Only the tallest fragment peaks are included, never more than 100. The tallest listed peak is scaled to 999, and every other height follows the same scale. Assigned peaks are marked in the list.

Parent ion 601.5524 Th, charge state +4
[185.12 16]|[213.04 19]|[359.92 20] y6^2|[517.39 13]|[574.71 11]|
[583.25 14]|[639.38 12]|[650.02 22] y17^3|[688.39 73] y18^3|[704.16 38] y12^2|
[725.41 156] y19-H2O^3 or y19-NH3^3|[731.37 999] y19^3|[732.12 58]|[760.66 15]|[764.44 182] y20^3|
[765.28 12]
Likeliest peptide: IVEDEGKLLEEDVTDNREATK (99%)
Modified residues: none | Formula: C100H167N27O41 | Calculated monoisotopic mass: 2402.1813 Da | Backbone bonds with an ion: 6 of 20 | Protein match: Alpha-glucosidase (SAMN02745229_02844, A0A1M5ZZ77) | Organism: Butyrivibrio fibrisolvens | Neutral mass: 2402.180 Da | Order not fixed by the main ion series: E5-L9, E10-D15, N16-K21

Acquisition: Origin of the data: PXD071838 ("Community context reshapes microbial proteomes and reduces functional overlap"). The digestion used trypsin. Tandem mass spectra were obtained by CID. Low-resolution MS/MS; allow 0.5 m/z on fragment masses.